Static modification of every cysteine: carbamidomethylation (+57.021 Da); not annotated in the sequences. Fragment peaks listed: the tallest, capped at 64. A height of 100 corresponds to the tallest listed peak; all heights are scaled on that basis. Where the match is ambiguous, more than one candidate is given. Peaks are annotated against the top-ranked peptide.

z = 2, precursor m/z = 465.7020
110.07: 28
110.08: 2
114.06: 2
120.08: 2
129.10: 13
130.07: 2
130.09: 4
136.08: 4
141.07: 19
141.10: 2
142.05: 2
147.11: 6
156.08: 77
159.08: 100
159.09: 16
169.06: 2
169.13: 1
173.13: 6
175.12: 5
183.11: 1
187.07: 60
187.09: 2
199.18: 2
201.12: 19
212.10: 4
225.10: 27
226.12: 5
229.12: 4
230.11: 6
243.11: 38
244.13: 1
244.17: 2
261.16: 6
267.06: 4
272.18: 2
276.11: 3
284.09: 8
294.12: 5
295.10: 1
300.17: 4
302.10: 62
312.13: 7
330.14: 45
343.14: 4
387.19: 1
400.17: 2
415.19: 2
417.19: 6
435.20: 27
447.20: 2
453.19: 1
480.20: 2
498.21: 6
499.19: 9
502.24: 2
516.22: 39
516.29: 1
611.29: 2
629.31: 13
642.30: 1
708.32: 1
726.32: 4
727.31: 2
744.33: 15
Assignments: 156.08 y1 | 243.11 y2 | 330.14 y3 | 516.22 y4 | 629.31 y5 | 744.33 y6 | 187.07 b2 | 302.10 b3 | 225.10 y2-H2O | 312.13 y3-H2O | 498.21 y4-H2O | 611.29 y5-H2O | 726.32 y6-H2O | 169.06 b2-H2O | 284.09 b3-H2O | 159.08 a2 | 201.12 internal-DL-CO | 229.12 internal-DL | 272.18 internal-LW-CO | 300.17 internal-LW | 110.07 imm H | 159.09 imm W
Suggested sequence: DADLWSSH
Est. probability: 99%
Modifications: none
Chemical formula: C40H55N11O15
Matched intensity: 77%
Bond coverage: 6 of 7
From protein: Serine hydroxymethyltransferase, cytosolic (SHMT1, P34896)
Protein positions: 11-18

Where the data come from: Origin (species): Homo sapiens. Which fragmentation method? HCD.